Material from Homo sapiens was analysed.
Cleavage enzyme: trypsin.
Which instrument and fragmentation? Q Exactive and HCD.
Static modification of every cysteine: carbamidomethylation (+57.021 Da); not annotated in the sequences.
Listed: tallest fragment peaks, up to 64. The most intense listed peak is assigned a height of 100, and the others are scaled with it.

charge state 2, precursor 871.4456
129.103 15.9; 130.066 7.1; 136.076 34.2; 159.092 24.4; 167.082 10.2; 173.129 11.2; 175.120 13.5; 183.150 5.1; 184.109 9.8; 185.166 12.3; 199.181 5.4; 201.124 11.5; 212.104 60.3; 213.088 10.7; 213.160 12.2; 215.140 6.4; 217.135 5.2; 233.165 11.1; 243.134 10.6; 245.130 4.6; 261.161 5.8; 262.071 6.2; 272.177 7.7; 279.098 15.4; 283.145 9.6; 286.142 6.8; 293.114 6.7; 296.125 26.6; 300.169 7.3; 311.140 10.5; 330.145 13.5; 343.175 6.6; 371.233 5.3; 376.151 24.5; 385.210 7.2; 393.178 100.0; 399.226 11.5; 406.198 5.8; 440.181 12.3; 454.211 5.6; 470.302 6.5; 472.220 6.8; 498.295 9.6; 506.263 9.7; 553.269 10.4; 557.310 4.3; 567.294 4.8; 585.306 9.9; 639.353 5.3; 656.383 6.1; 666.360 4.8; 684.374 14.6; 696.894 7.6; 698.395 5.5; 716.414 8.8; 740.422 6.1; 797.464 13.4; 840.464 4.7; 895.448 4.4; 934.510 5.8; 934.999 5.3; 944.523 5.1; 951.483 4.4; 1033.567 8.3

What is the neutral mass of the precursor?
The value is 1740.877 Da, the product of (m/z − 1.00728) and 2.

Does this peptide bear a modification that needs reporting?
No, there is none to report.

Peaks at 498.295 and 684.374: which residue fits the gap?
It works out to 186.079, which fits tryptophan (W) (residue mass 186.079).

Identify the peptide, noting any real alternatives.
VLEGVWIFYELPNY
Estimated confidence: 0.99

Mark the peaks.
- 296.125: y2 +NY
- 393.178: y3 +P
- 506.263: y4 +L
- 213.160: b2 +VL
- 399.226: b4 +EG
- 498.295: b5 +V
- 684.374: b6 +W
- 797.464: b7 +I
- 944.523: b8 +F
- 279.098: y2-NH3
- 376.151: y3-NH3
- 666.360: b6-H2O
- 185.166: a2
- 371.233: a4
- 470.302: a5
- 656.383: a6
- 184.109: int. PN-CO
- 212.104: int. PN
- 215.140: int. LE-CO
- 233.165: int. IF-CO
- 243.134: int. LE
- 261.161: int. IF
- 272.177: int. WI-CO
- 283.145: int. FY-CO
- 286.142: int. EGV
- 293.114: int. YE
- 300.169: int. WI
- 311.140: int. FY
- 343.175: int. GVW
- 406.198: int. YEL
- 440.181: int. FYE
- 472.220: int. EGVW
- 553.269: int. IFYE
- 136.076: Imm-Y
- 159.092: Imm-W